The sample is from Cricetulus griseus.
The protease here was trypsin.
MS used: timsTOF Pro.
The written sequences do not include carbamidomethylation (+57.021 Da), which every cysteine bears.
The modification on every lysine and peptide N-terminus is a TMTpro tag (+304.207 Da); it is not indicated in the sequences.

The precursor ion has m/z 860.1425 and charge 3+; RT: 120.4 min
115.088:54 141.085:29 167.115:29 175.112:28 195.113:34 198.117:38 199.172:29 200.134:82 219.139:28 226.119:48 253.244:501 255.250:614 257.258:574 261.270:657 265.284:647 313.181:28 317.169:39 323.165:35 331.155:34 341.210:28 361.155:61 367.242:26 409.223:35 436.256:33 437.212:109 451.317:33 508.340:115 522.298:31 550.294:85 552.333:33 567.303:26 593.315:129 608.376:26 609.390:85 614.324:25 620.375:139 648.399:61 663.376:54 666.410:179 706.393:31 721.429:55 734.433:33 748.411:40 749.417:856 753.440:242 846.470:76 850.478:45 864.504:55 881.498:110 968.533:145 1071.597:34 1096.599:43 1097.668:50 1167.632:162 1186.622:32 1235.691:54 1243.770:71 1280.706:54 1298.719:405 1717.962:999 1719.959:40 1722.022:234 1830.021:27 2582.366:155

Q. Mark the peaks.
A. 451.317 (y(1) +K) | 508.340 (y(2) +G) | 609.390 (y(3) +T) | 666.410 (y(4) +G) | 753.440 (y(5) +S) | 881.498 (y(6) +Q) | 968.533 (y(7) +S) | 1096.599 (y(8) +Q) | 1167.632 (y(9) +A) | 1280.706 (y(10) +I) | 1830.021 (y(15)) | 436.256 (b(1) +M) | 620.375 (b(3) +LA) | 749.417 (b(4) +E) | 846.470 (b(5) +P) | 1071.597 (b(7) +PQ) | 1298.719 (b(9) +NL) | 648.399 (y(4)-18) | 437.212 (internal PPQN) | 550.294 (internal PPQNL)

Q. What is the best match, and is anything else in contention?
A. MLAEPPQNLIAQSQSGTGK
Confidence: very strong